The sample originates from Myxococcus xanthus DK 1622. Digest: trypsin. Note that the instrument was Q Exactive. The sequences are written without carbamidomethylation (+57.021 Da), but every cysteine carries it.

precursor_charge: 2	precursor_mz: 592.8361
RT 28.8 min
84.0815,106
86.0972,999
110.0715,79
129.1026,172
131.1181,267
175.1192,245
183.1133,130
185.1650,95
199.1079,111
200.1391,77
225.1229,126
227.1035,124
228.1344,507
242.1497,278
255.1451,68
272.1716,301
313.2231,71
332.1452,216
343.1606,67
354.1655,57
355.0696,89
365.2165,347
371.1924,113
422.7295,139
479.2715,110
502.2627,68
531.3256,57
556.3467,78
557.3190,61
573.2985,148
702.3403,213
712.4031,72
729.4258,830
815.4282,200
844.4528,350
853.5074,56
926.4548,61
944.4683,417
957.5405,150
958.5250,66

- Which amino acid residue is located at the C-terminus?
  Arginine, R.

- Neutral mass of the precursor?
  The calculation (m/z − 1.00728) × 2 returns 1183.658 Da.

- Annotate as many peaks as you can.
  175.1192 → y1
531.3256 → y4
729.4258 → y6
365.2165 → y6++
844.4528 → y7
422.7295 → y7++
957.5405 → y8
479.2715 → y8++
557.3190 → y10++
228.1344 → b3
712.4031 → y6-NH3
200.1391 → a3
199.1079 → PT internal
84.0815 → imm(K-NH3)
86.0972 → imm(L/I)

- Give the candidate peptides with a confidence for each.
  AGVIDPTKVER
Probability correct: 99%
Next best: none

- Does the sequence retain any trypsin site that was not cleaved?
  Cleavage did not occur after K8; the total is 1.

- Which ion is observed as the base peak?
  The peak at m/z 86.0972 is assigned to imm(L/I), which represents the immonium ion of leucine or isoleucine.